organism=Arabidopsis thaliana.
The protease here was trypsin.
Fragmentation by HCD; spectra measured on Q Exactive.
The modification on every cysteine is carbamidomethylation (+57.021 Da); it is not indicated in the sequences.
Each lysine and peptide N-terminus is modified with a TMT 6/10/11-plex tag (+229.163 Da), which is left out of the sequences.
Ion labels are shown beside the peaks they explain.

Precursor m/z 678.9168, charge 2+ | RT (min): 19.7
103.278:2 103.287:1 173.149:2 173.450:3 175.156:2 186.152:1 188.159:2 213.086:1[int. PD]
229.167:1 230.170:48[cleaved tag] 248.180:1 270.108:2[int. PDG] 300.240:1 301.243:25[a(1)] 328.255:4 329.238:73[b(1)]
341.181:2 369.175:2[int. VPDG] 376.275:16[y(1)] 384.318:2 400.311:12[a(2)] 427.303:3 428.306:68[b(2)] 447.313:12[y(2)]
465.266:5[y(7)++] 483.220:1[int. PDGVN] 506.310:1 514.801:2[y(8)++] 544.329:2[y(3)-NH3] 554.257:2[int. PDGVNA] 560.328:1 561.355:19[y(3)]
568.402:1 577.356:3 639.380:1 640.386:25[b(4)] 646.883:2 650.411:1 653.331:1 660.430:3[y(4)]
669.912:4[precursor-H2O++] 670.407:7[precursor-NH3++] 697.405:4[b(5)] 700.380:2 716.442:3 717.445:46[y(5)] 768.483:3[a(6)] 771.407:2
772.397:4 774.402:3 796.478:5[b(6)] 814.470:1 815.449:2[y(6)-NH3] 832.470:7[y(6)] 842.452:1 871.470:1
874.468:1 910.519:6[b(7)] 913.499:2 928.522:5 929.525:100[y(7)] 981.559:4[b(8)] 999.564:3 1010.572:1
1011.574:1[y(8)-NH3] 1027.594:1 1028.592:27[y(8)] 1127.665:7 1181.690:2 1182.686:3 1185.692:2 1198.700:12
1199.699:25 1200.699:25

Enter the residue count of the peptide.
The peptide has 9 residues.

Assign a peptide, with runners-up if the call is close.
VVPDGVNAK
Certainty: 99%

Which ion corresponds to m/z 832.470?
Assignment for m/z 832.470: y(6), i.e. the last 6 residues (DGVNAK), charge 1+.

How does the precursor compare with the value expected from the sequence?
The expected m/z is 678.9162, making the error +0.9 ppm.

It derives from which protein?
Large ribosomal subunit protein uL16z (RPL10A, Q93VT9), residues 190 to 198 (other genes whose proteins hold it: 1).